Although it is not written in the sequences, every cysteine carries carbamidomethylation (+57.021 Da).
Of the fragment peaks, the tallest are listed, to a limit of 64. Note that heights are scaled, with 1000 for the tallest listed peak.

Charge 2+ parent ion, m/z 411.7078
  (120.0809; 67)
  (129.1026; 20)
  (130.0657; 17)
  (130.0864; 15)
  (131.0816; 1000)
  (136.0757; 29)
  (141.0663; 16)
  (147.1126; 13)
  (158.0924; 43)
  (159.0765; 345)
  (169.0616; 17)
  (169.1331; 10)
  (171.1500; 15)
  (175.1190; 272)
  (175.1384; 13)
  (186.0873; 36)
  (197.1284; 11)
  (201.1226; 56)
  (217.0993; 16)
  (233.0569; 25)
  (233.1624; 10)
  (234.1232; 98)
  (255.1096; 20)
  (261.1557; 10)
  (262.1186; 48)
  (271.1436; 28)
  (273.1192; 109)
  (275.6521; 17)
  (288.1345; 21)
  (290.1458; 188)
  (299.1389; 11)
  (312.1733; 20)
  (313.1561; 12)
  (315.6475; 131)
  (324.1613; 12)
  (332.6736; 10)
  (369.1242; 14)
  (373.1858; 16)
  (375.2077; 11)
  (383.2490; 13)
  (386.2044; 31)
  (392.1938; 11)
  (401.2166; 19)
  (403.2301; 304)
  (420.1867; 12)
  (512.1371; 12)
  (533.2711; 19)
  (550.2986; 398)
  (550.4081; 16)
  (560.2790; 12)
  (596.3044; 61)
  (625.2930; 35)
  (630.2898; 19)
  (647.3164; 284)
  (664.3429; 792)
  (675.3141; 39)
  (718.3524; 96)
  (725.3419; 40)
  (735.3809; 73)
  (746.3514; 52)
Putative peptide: SANFLDR
Assignment confidence: 99%
Could also be: none in contention
Mods: none
Molecular formula: C35H55N11O12
Theoretical neutral mass: 821.4032 Da
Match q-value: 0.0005
Source protein: DNA, SC005 (AO090005001484, Q2UPW2)
Termini: one end was not made by the enzyme
Order not fixed by the main ion series: none
Assignments: 120.0809: imm F, 131.0816: a2, 141.0663: b2-H2O, 158.0924: y1-NH3, 159.0765: b2, 175.1190: y1, 186.0873: AN internal, 234.1232: NF-CO internal, 255.1096: b3-H2O, 262.1186: NF internal, 273.1192: b3, 275.6521: y4(2+), 290.1458: y2, 324.1613: y5-NH3(2+), 332.6736: y5(2+), 386.2044: y3-NH3, 392.1938: a4, 403.2301: y3, 420.1867: b4, 533.2711: b5, 550.2986: y4, 630.2898: b6-H2O, 647.3164: y5-NH3, 664.3429: y5, 718.3524: y6-NH3, 735.3809: y6

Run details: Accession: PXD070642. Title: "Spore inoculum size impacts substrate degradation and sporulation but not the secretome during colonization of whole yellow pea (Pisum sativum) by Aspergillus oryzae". The study covers Lathyrus oleraceus and Aspergillus oryzae RIB40. Conditions of this sample: material: aqueous extract of colonized pea; time: 7 days; medium: whole yellow pea (solid-state fermentation). Proteolysis: trypsin. Spectra from Orbitrap Exploris 480.